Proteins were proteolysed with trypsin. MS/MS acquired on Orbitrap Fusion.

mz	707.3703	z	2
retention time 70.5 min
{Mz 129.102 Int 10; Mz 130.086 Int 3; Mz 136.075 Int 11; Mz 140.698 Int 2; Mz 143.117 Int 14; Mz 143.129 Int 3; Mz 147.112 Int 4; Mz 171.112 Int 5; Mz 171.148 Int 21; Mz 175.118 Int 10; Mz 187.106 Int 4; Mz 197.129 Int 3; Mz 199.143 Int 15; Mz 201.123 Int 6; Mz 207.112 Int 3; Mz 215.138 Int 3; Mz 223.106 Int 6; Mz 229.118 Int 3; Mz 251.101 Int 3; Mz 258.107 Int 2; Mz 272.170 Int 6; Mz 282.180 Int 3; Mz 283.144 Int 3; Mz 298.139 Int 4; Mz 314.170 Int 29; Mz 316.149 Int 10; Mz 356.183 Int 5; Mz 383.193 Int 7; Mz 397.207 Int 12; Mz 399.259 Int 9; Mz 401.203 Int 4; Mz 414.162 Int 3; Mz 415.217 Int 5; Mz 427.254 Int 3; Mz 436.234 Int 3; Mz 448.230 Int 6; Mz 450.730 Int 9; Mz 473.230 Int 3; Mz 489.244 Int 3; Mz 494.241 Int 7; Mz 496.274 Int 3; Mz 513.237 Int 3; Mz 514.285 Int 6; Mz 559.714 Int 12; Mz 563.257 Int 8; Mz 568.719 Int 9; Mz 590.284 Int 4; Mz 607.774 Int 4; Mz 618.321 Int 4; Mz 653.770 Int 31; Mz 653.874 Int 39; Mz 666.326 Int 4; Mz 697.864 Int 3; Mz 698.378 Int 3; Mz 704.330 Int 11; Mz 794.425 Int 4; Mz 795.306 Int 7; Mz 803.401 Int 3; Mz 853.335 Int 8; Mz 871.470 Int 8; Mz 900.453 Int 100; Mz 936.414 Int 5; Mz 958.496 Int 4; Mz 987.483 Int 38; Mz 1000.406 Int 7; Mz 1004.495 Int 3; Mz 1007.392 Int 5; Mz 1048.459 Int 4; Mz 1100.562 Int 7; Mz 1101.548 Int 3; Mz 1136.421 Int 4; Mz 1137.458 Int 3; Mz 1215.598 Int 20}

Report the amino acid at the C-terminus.
Arginine (R)

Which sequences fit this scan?
VVDLSPVNTGQER [0.99]

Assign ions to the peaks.
900.45 (y8) | 987.48 (y9) | 314.17 (b3) | 171.15 (a2) | 1215.60 (y11) | 199.14 (b2) | 704.33 (y6) | 175.12 (y1) | 316.15 (int DLS) | 450.73 (y8^2) | 399.26 (a4) | 1100.56 (y10) | 494.24 (y9^2) | 201.12 (int LS) | 514.29 (b5) | 415.22 (int VDLS) | 298.14 (int DLS-H2O) | 590.28 (y5) | 427.25 (b4) | 489.24 (y4) | 496.27 (b5-H2O) | 803.40 (y7) | 197.13 (int PV) | 229.12 (int DL) | 258.11 (int QE)

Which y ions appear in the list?
y1, y4, y5, y6, y7, y8, y9, y10 and y11.

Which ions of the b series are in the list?
b2, b3, b4 and b5.